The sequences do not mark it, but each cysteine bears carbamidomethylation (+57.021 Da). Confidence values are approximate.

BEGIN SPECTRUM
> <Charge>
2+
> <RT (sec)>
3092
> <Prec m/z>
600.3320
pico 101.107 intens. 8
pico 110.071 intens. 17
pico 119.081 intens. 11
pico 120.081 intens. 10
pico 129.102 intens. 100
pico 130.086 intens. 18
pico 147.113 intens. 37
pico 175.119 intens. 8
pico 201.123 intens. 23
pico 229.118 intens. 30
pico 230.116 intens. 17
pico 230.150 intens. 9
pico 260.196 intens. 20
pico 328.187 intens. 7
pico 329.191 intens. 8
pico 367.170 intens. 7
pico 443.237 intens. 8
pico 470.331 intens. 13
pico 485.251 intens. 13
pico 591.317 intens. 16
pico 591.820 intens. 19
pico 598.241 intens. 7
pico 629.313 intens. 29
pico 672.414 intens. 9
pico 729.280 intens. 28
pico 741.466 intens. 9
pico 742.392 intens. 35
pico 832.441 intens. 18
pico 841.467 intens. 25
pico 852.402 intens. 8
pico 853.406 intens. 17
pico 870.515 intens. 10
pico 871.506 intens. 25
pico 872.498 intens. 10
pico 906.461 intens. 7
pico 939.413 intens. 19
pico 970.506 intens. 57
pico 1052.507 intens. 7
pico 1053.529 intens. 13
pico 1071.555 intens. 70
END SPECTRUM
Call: KTEVIWNGPR - near certain, 99%
Elemental formula: C54H86N16O15
Monoisotopic mass: 1198.6459 Da
Intensity explained: 36%
Bonds covered: 8 of 9
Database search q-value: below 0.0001
Stretches of unproven order: G8-P9
Fragment assignments: 101.11 a1+, 175.12 y1+, 230.15 b2+, 329.19 y3+, 443.24 y4+, 591.32 precursor-H2O++, 591.82 precursor-NH3++, 629.31 y5+, 742.39 y6+, 841.47 y7+, 970.51 y8+, 1071.56 y9+
Probably co-isolated: AGTHCAMPLLK, 2+, precursor 599.81. Ions: 147.11 y1+, 260.20 y2+, 367.17 b4+, 470.33 y4+, 598.24 b6+, 672.41 y6+, 729.28 b7+, 832.44 y7+, 939.41 b9+

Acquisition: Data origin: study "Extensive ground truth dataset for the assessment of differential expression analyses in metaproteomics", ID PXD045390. The digestion used trypsin. The fragmentation method was HCD, and the measurements were made on Orbitrap Exploris 480.